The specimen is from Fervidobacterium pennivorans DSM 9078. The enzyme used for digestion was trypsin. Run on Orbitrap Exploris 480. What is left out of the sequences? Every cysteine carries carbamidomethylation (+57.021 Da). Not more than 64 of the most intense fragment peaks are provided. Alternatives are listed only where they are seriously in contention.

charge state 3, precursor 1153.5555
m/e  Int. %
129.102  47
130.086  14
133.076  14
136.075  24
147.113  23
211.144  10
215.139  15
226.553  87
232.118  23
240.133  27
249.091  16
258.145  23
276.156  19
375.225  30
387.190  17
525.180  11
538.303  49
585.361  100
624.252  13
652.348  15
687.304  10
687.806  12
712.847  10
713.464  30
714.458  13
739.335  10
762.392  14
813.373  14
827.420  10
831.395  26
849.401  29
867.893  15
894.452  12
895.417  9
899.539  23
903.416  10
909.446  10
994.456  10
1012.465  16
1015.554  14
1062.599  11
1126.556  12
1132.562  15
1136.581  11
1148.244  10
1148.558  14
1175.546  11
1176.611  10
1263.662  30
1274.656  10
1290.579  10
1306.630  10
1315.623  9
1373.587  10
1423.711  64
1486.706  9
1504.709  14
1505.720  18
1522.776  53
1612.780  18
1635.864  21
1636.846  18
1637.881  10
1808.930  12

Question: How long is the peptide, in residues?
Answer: It has 28 residues.

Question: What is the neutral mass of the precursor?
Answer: A neutral mass of 3457.645 Da follows from (m/z − 1.00728) × 3.

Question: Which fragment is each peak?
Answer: 147.113 (y1+ +K); 276.156 (y2+ +E); 375.225 (y3+ +V); 585.361 (y5+ +PI); 713.464 (y6+ +K); 899.539 (y7+ +W); 1062.599 (y8+ +Y); 1263.662 (y10+ +SN); 1423.711 (y11+ +C); 1522.776 (y12+ +V); 1635.864 (y13+ +I); 258.145 (b2+ +EK); 387.190 (b3+ +E); 849.401 (b7+); 1012.465 (b8+ +Y); 1175.546 (b9+ +Y); 1290.579 (b10+ +D); 1504.709 (b12+ +TL); 1373.587 (b22++); 129.102 (y1-H2O+); 130.086 (y1-NH3+); 1505.720 (y12-NH3+); 240.133 (b2-H2O+); 831.395 (b7-H2O+); 994.456 (b8-H2O+); 687.304 (b11-H2O++); 1486.706 (b12-H2O+); 867.893 (b14-H2O++); 903.416 (b15-H2O++); 211.144 (internal-PI); 215.139 (internal-TI); 249.091 (internal-TM(ox)); 525.180 (internal-CSNY); 136.075 (imm(Y)); 687.806 (b11-H2O++ iso1)

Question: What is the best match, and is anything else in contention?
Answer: EKETM(ox)TIYYDTLM(ox)TAIVCSNYWKPIVEK
How sure: very strong, 99%
Also possible: -

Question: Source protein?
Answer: ABC-type dipeptide transport system, periplasmic component (Ferpe_1462, H9UDD8), residues 147 to 174.

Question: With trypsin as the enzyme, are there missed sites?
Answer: 1, located after K2.

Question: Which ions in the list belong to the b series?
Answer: b2, b3, b7, b8, b9, b10, b12 and b22.